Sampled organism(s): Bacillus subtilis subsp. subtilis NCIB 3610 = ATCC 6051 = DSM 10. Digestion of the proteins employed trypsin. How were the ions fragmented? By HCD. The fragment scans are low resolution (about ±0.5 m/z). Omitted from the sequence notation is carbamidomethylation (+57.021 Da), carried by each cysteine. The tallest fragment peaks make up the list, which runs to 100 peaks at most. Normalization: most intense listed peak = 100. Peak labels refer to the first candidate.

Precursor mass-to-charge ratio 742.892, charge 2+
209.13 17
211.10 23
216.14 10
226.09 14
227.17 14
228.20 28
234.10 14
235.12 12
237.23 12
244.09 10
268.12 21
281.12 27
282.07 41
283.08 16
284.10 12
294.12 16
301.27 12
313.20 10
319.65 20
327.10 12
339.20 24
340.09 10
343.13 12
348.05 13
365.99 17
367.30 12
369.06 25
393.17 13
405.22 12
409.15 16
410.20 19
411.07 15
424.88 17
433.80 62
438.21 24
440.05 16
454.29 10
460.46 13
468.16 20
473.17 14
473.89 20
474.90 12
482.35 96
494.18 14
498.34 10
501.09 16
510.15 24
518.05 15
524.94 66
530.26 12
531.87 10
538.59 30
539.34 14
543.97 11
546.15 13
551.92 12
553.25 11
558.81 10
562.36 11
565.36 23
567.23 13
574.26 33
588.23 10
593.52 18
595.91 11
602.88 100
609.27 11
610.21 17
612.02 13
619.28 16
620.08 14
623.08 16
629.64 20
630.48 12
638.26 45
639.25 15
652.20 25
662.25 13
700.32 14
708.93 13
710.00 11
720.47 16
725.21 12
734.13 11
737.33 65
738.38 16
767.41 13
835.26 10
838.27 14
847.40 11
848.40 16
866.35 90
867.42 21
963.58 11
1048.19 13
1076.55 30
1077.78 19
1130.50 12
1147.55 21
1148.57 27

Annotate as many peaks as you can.
281.12 y2 +VY, 409.15 y4 +AG, 619.28 y6 +PI, 847.40 y8 +VE, 244.09 b2 +KD, 638.26 b6, 737.33 b7 +V, 866.35 b8 +E, 433.80 b8^2, 482.35 b9^2 +P, 1076.55 b10 +I, 1147.55 b11 +A, 574.26 b11^2, 602.88 b12^2 +G, 226.09 b2-18, 848.40 b8-18, 1130.50 b11-17, 216.14 a2, 734.13 parent-18^2, 639.25 b6 isotope, 738.38 b7 isotope, 867.42 b8 isotope

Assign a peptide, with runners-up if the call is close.
KDGSLHVEPIAGVY
Confidence: confident

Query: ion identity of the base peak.
m/z 602.88 is labelled b12^2, which refers to the first 12 residues (KDGSLHVEPIAG), charge 2+.

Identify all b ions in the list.
b2, b6, b7, b8, b9, b10, b11 and b12.

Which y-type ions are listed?
y2, y4, y6 and y8.

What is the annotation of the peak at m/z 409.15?
The annotation at m/z 409.15 is y4, which stands for the last 4 residues (AGVY), charge 1+.